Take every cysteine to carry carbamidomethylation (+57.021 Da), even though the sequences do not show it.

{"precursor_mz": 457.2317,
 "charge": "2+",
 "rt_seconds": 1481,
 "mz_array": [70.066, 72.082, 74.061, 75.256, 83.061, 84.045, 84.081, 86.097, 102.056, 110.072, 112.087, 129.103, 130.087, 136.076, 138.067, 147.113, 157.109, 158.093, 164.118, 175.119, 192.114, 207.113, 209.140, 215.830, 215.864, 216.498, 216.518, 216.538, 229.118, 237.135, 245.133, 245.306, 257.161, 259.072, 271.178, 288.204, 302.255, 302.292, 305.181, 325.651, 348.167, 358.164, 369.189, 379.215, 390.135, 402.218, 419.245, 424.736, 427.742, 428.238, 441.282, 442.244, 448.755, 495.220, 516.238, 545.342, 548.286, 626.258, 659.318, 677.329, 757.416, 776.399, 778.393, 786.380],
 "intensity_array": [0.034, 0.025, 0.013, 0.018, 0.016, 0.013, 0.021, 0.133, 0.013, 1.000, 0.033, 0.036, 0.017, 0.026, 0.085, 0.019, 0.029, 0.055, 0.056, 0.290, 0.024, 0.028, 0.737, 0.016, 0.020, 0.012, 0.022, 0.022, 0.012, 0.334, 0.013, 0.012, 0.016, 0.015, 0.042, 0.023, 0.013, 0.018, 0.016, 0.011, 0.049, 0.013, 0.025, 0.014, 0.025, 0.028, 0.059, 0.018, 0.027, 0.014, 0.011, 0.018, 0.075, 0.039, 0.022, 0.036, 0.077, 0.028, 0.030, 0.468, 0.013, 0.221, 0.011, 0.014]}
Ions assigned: 175.119 = y1, 288.204 = y2, 419.245 = y3, 548.286 = y4, 677.329 = y5, 776.399 = y6, 237.135 = b2, 495.220 = b4, 626.258 = b5, 157.109 = y1-18, 158.093 = y1-17, 271.178 = y2-17, 402.218 = y3-17, 659.318 = y5-18, 348.167 = b3-18, 209.140 = a2, 229.118 = VE internal, 245.133 = MI internal, 358.164 = VEE internal, 390.135 = EEM internal, 72.082 = immonium V, 84.045 = immonium E-18, 86.097 = immonium L/I, 102.056 = immonium E, 110.072 = immonium H, 112.087 = immonium R-17
Candidates, best first: {"HVEEMIR": "secure, 99%"}
Modifications: none
Calculated monoisotopic mass: 912.4487 Da
Bonds covered: 6 of 6
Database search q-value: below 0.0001
Protein: Citrate synthase (Esi_0292_0040, D8LKC6)
Precursor neutral mass: 912.449 Da
Stretches of unproven order: none

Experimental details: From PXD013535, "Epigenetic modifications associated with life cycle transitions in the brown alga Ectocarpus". The material is from Ectocarpus siliculosus. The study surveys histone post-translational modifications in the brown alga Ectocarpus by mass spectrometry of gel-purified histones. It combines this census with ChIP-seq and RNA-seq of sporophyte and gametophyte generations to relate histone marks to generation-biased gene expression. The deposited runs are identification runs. Recorded for this sample: strain: Ec32; material: histones from isolated nuclei; extract: acid-extracted histones, SDS-PAGE gel band, protease digest. The digesting enzyme was trypsin. Acquisition details: instrument Q Exactive HF-X, fragmentation HCD.